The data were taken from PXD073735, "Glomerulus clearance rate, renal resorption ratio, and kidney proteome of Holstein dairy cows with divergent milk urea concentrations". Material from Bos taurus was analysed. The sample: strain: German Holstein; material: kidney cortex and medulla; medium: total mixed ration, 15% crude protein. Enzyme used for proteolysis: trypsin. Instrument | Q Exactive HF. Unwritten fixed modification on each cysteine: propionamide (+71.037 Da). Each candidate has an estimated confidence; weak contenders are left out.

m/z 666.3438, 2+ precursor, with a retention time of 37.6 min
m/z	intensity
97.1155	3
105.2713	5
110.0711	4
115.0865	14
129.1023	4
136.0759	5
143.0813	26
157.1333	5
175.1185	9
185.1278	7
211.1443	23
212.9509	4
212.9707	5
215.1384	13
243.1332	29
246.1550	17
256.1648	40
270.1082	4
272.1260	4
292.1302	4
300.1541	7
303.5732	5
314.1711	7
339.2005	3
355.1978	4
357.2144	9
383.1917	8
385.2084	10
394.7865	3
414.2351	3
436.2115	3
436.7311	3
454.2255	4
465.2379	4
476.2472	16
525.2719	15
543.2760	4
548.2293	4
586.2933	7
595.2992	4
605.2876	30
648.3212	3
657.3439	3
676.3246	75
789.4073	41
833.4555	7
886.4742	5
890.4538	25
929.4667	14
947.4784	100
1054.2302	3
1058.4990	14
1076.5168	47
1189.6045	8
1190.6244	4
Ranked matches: {"AALEGTLAETEAR": 0.99}
Modifications: none; Precursor error: +0.1 ppm; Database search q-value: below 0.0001; Residues the ladder does not order: T10-E11
Fragment matches:
mz,ion
115.09,a2
143.08,b2
157.13,int AL-CO
175.12,y1
185.13,int AL
215.14,int TL
243.13,int LE
246.16,y2
256.16,b3
300.15,int LEG
314.17,int ALE
357.21,a4
385.21,b4
436.73,y8-H2O^2
465.24,y9-H2O^2
476.25,y4
543.28,b6
595.30,y11^2
605.29,y5
676.32,y6
789.41,y7
890.45,y8
929.47,y9-H2O
947.48,y9
1058.50,y10-H2O
1076.52,y10
1189.60,y11